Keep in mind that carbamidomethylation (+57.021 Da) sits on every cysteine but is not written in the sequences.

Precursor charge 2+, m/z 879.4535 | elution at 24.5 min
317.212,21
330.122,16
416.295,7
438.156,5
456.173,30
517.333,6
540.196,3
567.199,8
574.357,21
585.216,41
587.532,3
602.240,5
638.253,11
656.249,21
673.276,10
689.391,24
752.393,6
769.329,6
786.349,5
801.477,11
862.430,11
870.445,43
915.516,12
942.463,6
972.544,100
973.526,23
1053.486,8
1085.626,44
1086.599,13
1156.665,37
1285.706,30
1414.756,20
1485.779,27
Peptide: unknown

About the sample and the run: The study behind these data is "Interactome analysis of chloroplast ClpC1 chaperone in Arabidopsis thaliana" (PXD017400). The sample under study is from Arabidopsis thaliana. Recorded for this sample: material: rosette leaf, StrepTactin affinity eluate. Digestion of the proteins employed trypsin. The mass spectrometer used for acquisition was Q Exactive.